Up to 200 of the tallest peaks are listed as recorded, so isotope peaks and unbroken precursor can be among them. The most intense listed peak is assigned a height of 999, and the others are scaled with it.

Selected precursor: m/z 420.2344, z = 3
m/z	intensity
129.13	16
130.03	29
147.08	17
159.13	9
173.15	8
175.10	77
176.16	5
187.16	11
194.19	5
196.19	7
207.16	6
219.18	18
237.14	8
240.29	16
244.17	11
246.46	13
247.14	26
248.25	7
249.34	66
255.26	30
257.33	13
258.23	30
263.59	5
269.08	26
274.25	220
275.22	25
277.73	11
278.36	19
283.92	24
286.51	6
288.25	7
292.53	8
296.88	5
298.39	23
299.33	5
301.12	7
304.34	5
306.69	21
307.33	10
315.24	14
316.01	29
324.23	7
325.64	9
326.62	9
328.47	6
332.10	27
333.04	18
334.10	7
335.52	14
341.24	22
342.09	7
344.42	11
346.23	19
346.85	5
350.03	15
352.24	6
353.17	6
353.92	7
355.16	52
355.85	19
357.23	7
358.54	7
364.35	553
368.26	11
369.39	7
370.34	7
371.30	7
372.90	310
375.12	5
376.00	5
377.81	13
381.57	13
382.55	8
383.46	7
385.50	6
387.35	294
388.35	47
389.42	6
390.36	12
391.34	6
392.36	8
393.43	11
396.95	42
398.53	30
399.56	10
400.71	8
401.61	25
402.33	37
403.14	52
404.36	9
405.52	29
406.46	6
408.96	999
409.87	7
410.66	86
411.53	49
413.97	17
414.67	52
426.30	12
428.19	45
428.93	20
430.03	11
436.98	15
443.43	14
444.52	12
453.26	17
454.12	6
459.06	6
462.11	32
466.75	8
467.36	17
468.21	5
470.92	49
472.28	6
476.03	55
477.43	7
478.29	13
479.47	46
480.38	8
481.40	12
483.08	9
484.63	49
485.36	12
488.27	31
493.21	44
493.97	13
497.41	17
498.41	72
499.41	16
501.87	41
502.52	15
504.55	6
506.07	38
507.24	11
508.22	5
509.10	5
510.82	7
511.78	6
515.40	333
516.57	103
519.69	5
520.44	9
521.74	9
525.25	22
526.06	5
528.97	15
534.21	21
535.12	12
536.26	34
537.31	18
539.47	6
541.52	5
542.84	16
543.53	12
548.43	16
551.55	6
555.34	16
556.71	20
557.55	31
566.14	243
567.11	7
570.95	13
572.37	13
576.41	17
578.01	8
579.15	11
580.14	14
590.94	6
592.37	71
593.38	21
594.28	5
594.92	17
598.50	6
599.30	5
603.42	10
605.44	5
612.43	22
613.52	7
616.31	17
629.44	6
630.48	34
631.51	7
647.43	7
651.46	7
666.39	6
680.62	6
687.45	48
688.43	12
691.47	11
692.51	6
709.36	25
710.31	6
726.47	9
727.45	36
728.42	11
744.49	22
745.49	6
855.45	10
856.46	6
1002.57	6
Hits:
#1 KKWEGDQLVR (prob. 99%)
Modified residues: none; Calculated monoisotopic mass: 1257.6830 Da; Error: -1.3 ppm; Intensity explained: 45%; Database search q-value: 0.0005; Measured neutral mass: 1257.681 Da; Residues the ladder does not order: none
Ion assignments: 175.10 y1 | 258.23 y4^2 | 274.25 y2 | 372.90 b6^2 | 387.35 y3 | 388.35 y3 iso1 | 408.96 y7^2 | 501.87 y8^2 | 515.40 y4 | 516.57 y4 iso1 | 566.14 y9^2 | 630.48 y5 | 631.51 y5 iso1 | 687.45 y6 | 688.43 y6 iso1 | 744.49 b6 | 745.49 b6 iso1

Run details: The sample was obtained from Magallana gigas. Experimental condition: material: gill mitochondria. The proteins had been digested by trypsin. The experiment used CID for fragmentation. Fragment tolerance: 0.5 m/z.